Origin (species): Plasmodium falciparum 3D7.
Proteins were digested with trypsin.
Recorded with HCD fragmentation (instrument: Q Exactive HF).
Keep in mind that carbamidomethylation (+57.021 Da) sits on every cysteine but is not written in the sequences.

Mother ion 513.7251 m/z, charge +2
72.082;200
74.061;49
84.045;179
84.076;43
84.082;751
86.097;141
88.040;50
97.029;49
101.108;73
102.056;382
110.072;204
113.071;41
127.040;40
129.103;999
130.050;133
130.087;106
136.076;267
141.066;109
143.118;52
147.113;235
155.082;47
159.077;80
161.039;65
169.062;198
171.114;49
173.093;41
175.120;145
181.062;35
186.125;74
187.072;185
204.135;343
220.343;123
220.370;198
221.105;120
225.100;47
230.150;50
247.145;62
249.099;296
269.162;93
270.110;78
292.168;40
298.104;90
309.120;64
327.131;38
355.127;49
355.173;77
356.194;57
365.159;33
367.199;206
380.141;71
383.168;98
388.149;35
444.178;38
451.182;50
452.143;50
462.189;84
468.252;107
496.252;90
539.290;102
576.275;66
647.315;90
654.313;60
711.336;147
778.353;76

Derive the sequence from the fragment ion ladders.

Given a precursor m/z of 513.7251 and a charge of 2+, the neutral mass equals 1025.436 Da.

Beginning at water plus a proton (19.018), read the y ions from the C-terminus:
y1 147.113: +128.095 = K
y2 204.135: +57.022 = G
y3 367.199: +163.064 = Y
y4 468.252: +101.053 = T
y5 539.290: +71.038 = A
y6 654.313: +115.023 = D
y7 711.336: +57.023 = G
From: last y ion; to: whole peptide (MH+); difference: 315.11 = tentatively E + W, order unknown

Partial sequence: [315.11]GDATYGK.

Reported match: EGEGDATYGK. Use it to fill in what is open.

- EGE: calculated 315.107, observed 315.11
Its calculated mass is 1025.430 Da, and the precursor gives 1025.436.

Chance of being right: 99%
Fragment annotation:
  74.061 imm. T
  84.045 imm. E-H2O
  84.082 imm. K-NH3
  88.040 imm. D
  101.108 imm. K
  102.056 a1
  129.103 y1-H2O
  130.087 y1-NH3
  136.076 imm. Y
  147.113 y1
  159.077 a2
  169.062 b2-H2O
  186.125 y2-H2O
  187.072 b2
  204.135 y2
  298.104 b3-H2O
  355.127 b4-H2O
  367.199 y3
  451.182 internal DATY
  468.252 y4
  539.290 y5
  654.313 y6
  711.336 y7